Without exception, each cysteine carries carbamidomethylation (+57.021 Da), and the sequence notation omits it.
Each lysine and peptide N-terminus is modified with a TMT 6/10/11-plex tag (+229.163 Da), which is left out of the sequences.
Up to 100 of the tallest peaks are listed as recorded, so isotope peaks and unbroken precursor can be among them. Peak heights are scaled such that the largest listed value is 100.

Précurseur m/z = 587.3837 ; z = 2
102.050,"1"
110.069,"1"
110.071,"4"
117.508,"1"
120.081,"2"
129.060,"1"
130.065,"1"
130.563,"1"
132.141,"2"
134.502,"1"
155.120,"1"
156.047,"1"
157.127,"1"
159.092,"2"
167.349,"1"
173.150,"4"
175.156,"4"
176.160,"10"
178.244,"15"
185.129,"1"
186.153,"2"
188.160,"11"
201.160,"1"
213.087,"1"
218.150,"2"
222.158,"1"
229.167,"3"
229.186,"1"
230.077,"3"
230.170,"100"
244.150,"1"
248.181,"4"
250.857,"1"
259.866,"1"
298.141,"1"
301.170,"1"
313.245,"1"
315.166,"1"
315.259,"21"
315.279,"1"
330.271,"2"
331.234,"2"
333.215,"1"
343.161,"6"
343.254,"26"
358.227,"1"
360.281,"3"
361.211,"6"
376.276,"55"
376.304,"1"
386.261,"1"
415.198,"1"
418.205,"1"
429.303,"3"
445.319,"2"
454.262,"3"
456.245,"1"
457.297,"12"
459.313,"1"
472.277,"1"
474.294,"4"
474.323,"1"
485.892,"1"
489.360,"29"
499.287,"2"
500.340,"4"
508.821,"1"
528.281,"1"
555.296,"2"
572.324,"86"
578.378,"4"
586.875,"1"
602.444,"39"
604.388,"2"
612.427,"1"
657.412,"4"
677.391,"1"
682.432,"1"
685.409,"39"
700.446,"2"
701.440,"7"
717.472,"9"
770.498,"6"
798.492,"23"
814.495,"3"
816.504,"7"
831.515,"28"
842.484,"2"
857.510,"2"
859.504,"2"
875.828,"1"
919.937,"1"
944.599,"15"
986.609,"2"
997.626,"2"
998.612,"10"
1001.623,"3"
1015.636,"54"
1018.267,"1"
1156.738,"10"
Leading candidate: GGLDIIK
Chance of being right: 70%
Lower-ranked matches: none of these, probability 30%
Observed mass: 1172.753 Da
Explained peaks: 230.170: whole tag, 572.324: b4, 376.276: y1, 602.444: y3, 685.409: b5, 489.360: y2, 798.492: b6, 457.297: b3, 717.472: y4, 770.498: a6, 578.378: prec-H2O^2, 657.412: a5, 429.303: a3, 700.446: y4-NH3

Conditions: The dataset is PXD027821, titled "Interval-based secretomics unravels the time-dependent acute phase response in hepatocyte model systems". Derived from Homo sapiens. Experimental condition: material: secretome (cell culture supernatant). enzyme=trypsin. Mass spectrometer: Q Exactive.